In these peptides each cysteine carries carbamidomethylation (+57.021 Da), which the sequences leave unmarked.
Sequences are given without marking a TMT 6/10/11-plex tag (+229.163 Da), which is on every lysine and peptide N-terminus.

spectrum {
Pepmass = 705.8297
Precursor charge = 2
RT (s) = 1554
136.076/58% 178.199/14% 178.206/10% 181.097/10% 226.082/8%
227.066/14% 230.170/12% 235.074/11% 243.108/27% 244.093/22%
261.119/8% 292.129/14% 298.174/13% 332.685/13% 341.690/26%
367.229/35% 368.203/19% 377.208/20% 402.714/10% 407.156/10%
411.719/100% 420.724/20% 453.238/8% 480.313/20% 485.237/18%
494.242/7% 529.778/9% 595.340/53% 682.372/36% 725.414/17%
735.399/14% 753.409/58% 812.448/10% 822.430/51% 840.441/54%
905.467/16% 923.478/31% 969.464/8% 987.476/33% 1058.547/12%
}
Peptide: HIDSASM[Oxidation]YQN
Match confidence: high, 99%
Modifications: oxidation on M7; Theoretical neutral mass: 1409.6448 Da; Intensity explained: 83%; Organism: Mus musculus; Neutral mass: 1409.645 Da; Termini: one end was not made by the enzyme
Labelled peaks: 136.076 -> Y immonium, 230.170 -> intact tag, 235.074 -> SM[Oxidation] internal, 243.108 -> y2-H2O, 244.093 -> y2-NH3, 261.119 -> y2, 292.129 -> YQ internal, 367.229 -> b1, 368.203 -> b5-H2O++, 377.208 -> b5++, 407.156 -> y3-NH3, 411.719 -> b6-H2O++, 420.724 -> b6++, 480.313 -> b2, 485.237 -> b7-H2O++, 494.242 -> b7++, 595.340 -> b3, 682.372 -> b4, 725.414 -> a5, 735.399 -> b5-H2O, 753.409 -> b5, 812.448 -> a6, 822.430 -> b6-H2O, 840.441 -> b6, 923.478 -> b7-CH4SO, 969.464 -> b7-H2O, 987.476 -> b7

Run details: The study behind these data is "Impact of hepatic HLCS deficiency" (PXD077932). The biological source of the sample is Mus musculus. Experimental condition: run type: fraction series; material: liver; genotype: Hlcs floxed; time: 24 h fasted; tmt mix: eGFP-injected control and iCre-injected Hlcs liver knockout; fraction: 10. The digestion used trypsin. Mass spectrometer: Orbitrap Fusion Lumos. Fragmentation method: HCD.